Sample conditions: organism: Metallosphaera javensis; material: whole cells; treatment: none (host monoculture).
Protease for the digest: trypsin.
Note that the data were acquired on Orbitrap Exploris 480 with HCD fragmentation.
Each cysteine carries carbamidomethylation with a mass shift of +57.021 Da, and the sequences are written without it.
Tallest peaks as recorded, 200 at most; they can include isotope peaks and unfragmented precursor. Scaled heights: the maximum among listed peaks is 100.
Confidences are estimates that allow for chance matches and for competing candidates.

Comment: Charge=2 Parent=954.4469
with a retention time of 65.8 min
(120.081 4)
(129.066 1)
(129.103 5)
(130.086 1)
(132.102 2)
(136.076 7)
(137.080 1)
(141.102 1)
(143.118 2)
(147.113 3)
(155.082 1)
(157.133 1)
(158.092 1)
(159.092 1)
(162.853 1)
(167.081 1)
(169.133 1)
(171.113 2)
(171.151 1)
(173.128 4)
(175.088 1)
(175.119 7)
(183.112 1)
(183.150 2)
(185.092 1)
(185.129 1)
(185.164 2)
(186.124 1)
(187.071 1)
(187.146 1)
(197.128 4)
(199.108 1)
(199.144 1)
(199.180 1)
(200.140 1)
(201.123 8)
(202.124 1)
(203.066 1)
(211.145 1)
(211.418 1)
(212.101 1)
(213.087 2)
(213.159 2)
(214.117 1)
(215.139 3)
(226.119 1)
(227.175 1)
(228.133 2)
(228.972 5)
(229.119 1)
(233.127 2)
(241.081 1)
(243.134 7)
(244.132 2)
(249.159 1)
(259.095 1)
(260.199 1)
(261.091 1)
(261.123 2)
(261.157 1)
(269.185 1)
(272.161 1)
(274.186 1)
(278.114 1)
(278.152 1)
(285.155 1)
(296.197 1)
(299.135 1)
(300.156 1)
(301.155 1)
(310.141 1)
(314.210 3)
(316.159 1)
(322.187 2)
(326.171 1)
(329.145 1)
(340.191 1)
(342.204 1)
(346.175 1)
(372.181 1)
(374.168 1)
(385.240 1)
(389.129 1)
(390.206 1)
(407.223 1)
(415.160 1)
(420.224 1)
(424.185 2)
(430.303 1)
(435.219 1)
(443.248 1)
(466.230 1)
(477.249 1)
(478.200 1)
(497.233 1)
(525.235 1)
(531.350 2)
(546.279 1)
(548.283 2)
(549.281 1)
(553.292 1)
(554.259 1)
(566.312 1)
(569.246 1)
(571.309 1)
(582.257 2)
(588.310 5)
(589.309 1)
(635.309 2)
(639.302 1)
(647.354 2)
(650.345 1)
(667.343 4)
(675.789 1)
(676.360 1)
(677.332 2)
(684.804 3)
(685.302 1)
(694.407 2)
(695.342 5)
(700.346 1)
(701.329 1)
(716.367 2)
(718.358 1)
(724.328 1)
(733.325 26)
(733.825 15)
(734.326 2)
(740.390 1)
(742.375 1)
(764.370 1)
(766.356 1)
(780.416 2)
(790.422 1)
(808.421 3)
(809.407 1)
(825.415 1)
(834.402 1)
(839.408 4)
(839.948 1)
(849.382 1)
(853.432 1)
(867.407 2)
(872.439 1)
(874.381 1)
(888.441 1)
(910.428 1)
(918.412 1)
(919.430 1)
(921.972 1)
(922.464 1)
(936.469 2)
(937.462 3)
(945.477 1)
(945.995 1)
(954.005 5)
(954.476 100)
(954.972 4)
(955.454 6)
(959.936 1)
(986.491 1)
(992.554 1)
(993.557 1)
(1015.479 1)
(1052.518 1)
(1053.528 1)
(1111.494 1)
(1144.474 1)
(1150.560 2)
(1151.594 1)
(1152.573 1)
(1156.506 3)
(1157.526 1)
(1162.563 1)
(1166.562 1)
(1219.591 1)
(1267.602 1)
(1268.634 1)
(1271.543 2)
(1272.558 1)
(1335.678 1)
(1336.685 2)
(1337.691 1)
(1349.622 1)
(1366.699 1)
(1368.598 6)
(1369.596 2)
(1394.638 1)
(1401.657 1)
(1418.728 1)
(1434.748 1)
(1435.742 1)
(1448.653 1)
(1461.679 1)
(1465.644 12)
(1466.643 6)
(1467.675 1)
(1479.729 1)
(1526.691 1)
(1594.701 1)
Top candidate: SLIEPPDW[+15.9949]STMSPEFR
Probability correct: 50%
Next best: SLIEPPDWSTM[+15.9949]SPEFR (45%)
The doubt is over which residue is modified.
Peak assignments for the first candidate: immonium F 120.08; y1-NH3 158.09; immonium W 159.09; a2 173.13; y1 175.12; b2-H2O 183.11; b2 201.12; b3-H2O 296.20; int PPD 310.14; b3 314.21; y2 322.19; int PDW[+15.9949] 415.16; b4 443.25; y4 548.28; y5 635.31; y11-H2O++ 675.79; y11++ 684.80; y11++ 13C 685.30; y12-H2O++ 724.33; y12++ 733.33; y12++ 13C 733.83; y12++ 13C2 734.33; y6 766.36; y7-H2O 849.38; y7 867.41; y9 1156.51; y10 1271.54; y11 1368.60; y11 13C 1369.60; y12 1465.64; y12 13C 1466.64; y13 1594.70